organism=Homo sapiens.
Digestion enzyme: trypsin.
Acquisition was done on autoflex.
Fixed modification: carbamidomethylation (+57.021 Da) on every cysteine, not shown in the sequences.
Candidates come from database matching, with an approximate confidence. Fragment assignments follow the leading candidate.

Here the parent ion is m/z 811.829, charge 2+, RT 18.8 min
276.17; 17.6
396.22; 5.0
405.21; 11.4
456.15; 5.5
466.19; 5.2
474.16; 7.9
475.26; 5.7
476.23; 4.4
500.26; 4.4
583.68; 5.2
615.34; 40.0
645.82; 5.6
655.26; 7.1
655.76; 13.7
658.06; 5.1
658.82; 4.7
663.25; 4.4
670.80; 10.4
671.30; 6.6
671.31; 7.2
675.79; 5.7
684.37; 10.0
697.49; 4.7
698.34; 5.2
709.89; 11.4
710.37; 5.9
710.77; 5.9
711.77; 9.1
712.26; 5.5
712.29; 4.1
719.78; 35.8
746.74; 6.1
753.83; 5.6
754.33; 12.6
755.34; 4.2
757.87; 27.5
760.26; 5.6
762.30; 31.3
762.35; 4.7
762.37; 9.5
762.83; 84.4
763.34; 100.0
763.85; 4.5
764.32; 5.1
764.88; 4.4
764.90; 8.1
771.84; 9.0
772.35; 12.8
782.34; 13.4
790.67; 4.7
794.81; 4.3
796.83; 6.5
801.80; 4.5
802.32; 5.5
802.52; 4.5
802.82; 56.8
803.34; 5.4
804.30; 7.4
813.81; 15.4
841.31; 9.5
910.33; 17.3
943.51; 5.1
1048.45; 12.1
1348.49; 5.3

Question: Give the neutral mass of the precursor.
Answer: From (m/z − 1.00728) × 2 we get 1621.643 Da.

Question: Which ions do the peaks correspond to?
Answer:
m/z 276.17: y2 +TR
m/z 405.21: y3 +E
m/z 615.34: y5 +PL
m/z 782.34: y6 +S[Phospho]
m/z 1048.45: y8 +HE
m/z 655.26: y10^2+ +CT
m/z 719.78: y11^2+ +E
m/z 474.16: b4
m/z 712.26: b6 +TH
m/z 841.31: b7 +E
m/z 684.37: y6-H3PO4
m/z 764.32: y6-H2O
m/z 670.80: y11-H3PO4^2+
m/z 710.77: y11-H2O^2+
m/z 456.15: b4-H2O
m/z 910.33: b8-H3PO4
m/z 675.79: b12-H3PO4^2+
m/z 762.83: parent-H3PO4^2+
m/z 802.82: parent-H2O^2+
m/z 763.34: parent-H3PO4^2+ 13C

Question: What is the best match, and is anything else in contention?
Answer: SPECTHES[Phospho]PLETR
Reliability: confident

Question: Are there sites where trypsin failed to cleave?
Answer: Missed sites: 0.

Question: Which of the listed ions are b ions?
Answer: b4, b6 and b7.

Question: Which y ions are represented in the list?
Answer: y2, y3, y5, y6, y8, y10 and y11.

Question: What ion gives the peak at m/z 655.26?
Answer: m/z 655.26: y10^2+, the last 10 residues (CTHESPLETR), charge 2+.